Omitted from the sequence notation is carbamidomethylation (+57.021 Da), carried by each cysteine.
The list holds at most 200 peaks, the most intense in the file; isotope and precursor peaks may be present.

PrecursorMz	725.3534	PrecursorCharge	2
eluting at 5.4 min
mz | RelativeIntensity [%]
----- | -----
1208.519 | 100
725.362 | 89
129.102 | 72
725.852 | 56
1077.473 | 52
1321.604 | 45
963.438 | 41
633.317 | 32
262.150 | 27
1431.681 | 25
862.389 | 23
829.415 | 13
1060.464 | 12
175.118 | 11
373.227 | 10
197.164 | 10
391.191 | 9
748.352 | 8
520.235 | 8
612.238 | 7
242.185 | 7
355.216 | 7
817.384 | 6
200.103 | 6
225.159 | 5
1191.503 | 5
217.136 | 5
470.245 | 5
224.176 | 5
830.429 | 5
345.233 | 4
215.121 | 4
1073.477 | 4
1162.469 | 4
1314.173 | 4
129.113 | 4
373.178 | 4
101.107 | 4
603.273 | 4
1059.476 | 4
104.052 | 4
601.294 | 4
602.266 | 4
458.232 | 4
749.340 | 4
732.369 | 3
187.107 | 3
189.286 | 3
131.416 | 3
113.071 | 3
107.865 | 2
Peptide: KLMNTNDLEESR
Confidence: 0.99
Close rivals: none
Modified residues: none
Molecular formula: C58H100N18O23S
Bonds covered: 11 of 11
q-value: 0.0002
Measured neutral mass: 1448.692 Da
Residues whose order the peaks leave open: none
Peak identities: 101.107 is a1, 104.052 is immonium M, 129.113 is immonium R, 175.118 is y1, 224.176 is b2-H2O, 225.159 is b2-NH3, 242.185 is b2, 262.150 is y2, 345.233 is a3, 355.216 is b3-H2O, 373.178 is y3-H2O, 373.227 is b3, 391.191 is y3, 470.245 is b4-NH3, 520.235 is y4, 633.317 is y5, 748.352 is y6, 817.384 is b7, 862.389 is y7, 963.438 is y8, 1059.476 is y9-H2O, 1060.464 is y9-NH3, 1077.473 is y9, 1191.503 is y10-NH3, 1208.519 is y10, 1321.604 is y11

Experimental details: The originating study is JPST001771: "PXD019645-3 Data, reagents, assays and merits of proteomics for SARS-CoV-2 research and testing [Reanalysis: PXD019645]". Experimental condition: material: cells. Proteins were cut into peptides with trypsin. Measurements were performed with Orbitrap Fusion Lumos as the instrument.